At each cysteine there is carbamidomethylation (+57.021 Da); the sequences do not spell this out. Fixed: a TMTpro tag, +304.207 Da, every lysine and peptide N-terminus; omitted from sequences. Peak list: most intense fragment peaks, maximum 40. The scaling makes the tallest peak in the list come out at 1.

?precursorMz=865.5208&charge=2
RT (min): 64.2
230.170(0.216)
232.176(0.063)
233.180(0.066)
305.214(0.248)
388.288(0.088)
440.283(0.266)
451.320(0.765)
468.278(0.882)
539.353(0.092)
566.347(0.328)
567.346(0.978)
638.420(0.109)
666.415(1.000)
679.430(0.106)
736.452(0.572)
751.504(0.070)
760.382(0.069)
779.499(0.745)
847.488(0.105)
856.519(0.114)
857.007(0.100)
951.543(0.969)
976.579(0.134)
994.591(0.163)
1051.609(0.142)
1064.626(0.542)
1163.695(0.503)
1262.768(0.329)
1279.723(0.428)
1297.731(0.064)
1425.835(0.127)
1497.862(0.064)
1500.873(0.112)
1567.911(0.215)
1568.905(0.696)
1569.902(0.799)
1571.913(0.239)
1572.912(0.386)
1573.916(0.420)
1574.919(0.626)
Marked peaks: {"y1 +K": 451.320, "y2 +D": 566.347, "y3 +L": 679.430, "y4 +G": 736.452, "y6 +SQ": 951.543, "y7 +I": 1064.626, "y8 +V": 1163.695, "y9 +V": 1262.768, "b1 +Y": 468.278, "b2 +V": 567.346, "b3 +V": 666.415, "b4 +I": 779.499, "b6 +SQ": 994.591, "b7 +G": 1051.609, "b9 +LD": 1279.723, "y5-NH3": 847.488, "b6-H2O": 976.579, "a1": 440.283, "a2": 539.353, "a3": 638.420, "a4": 751.504, "p-H2O++": 856.519, "p-NH3++": 857.007, "tag ion": 305.214}
Rank 1: YVVISQGLDK
Est. probability: 0.99
Calculated mass: 1729.0271 Da | Precursor mass error: -0.0 ppm | Bonds covered: 8 of 9 | From protein: Prolow-density lipoprotein receptor-related protein 1 (Lrp1, Q91ZX7) | Protein positions: 2001-2010 | Precursor neutral mass: 1729.027 Da

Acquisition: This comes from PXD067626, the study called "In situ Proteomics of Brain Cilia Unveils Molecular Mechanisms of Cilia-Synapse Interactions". The sample under study is from Mus musculus. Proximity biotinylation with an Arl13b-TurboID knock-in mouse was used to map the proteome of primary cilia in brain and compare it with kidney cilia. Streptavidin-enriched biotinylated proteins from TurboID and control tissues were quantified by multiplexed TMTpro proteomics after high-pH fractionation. Sample details: extract: streptavidin-enriched biotinylated proteins; fraction: fraction 8. The sample was digested using trypsin. Fragmentation technique: HCD.